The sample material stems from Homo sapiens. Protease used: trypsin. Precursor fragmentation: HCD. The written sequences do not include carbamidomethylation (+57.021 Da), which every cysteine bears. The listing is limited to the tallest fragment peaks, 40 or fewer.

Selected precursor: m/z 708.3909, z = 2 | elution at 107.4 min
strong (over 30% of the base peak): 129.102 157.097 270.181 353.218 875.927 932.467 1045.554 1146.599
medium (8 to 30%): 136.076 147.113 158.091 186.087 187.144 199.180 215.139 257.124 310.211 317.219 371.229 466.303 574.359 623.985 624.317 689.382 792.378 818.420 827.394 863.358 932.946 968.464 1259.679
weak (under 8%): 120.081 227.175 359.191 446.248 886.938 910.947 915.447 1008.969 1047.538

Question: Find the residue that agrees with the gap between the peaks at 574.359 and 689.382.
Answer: gap=115.023; residue=aspartate (D); residue mass=115.027

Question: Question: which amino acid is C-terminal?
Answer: Lysine, symbol K.

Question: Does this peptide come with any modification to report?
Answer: Yes, modified as follows: carbamylation on the N-terminus.

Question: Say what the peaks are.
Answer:
* 147.11 = y1 +K
* 317.22 = y3 +GL
* 574.36 = y6 +GSL
* 689.38 = y7 +D
* 818.42 = y8 +E
* 932.47 = y9 +N
* 1045.55 = y10 +I
* 1146.60 = y11 +T
* 1259.68 = y12 +L
* 157.10 = b1 +[Carbamyl]-I
* 270.18 = b2 +L
* 371.23 = b3 +T
* 915.45 = y9-NH3
* 353.22 = b3-H2O
* 466.30 = b4-H2O
* 968.46 = b9-H2O
* 129.10 = a1
* 187.14 = int. LT-CO
* 215.14 = int. LT

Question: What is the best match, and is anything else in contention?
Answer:
1. [Carbamyl]-ILTINEDGSLGLK | firm